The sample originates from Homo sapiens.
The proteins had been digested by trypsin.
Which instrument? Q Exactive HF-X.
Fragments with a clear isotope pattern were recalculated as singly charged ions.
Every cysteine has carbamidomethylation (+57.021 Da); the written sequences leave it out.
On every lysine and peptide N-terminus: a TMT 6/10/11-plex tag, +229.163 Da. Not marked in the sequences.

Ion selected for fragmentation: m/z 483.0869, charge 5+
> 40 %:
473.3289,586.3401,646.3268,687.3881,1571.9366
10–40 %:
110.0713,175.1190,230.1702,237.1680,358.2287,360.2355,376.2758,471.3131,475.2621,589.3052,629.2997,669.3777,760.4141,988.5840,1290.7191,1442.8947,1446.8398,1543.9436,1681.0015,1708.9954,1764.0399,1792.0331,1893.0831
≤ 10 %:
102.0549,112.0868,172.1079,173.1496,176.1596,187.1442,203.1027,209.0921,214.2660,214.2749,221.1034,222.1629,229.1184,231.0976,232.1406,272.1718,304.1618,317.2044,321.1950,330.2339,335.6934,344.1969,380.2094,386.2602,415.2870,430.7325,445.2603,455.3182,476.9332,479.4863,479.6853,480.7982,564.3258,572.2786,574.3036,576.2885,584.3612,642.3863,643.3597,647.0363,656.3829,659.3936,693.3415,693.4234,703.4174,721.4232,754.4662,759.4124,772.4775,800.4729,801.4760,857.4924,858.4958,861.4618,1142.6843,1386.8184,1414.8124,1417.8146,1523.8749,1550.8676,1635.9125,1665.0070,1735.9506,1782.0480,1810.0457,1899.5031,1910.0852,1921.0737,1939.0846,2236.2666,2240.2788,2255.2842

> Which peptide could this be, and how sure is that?
SQEGKPKEHTEPK, high, 99%

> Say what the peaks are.
102.0549 is Imm-E, 110.0713 is Imm-H, 230.1702 is whole tag, 237.1680 is y2^2, 317.2044 is b1, 376.2758 is y1, 445.2603 is b2, 455.3182 is y2-H2O, 473.3289 is y2, 479.4863 is precursor-H2O^5, 479.6853 is precursor-NH3^5, 574.3036 is b3, 584.3612 is y3-H2O, 647.0363 is b11^3, 656.3829 is y11^3, 703.4174 is y4, 721.4232 is int(PKEH), 988.5840 is b5, 1442.8947 is b7, 1543.9436 is a8, 1571.9366 is b8, 1681.0015 is a9, 1708.9954 is b9, 1782.0480 is a10, 1792.0331 is b10-H2O, 1810.0457 is b10, 1921.0737 is b11-H2O, 1939.0846 is b11

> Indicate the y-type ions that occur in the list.
y1, y2, y4 and y11.

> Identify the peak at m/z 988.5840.
The annotation at m/z 988.5840 is b5, which stands for the first 5 residues (SQEGK), charge 1+.

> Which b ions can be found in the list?
b1, b2, b3, b5, b7, b8, b9, b10 and b11.